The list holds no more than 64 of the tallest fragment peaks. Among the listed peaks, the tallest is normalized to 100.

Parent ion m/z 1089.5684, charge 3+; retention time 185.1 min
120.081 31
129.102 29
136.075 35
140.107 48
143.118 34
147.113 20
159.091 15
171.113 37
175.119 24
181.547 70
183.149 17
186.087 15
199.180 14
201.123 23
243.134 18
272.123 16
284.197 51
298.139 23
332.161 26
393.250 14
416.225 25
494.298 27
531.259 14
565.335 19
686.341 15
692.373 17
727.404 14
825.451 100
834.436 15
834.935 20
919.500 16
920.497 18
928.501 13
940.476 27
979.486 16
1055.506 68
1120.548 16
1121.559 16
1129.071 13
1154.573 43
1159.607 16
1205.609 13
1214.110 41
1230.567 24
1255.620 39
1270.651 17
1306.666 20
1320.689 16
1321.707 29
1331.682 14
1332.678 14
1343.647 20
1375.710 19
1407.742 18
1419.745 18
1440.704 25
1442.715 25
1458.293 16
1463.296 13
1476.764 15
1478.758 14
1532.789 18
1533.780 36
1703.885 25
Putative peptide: DLSLNK(prop)LGIQTDDK(prop)GHIIVDEFQNTNVK, tentative, 40%
Neutral mass: 3265.683 Da
Interpreted peaks:
ion	m/z
F immonium	120.081
y1-18	129.102
y1	147.113
a2	201.123
b3-18	298.139
y6-17	686.341
b6	727.404
y8	979.486
y19-17^2+	1120.548
y19^2+	1129.071
y21-17^2+	1205.609
y21^2+	1214.110
y22^2+	1270.651
y11	1306.666
y12	1419.745

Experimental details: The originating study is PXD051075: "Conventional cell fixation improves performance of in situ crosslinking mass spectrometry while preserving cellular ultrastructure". The study covers Escherichia coli and Homo sapiens. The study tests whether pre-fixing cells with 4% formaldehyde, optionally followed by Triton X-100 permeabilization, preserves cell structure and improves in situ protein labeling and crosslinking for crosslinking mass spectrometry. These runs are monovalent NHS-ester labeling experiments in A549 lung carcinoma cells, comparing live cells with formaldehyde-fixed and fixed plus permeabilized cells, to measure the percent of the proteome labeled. The sample: strain: A549; material: cells; treatment: no fixation; dose: 1 mM labeling reagent; time: 30 min labeling; medium: Ham's F-12K with 10% FBS. Digestion protease: trypsin. Spectra were recorded on Orbitrap Eclipse using HCD fragmentation.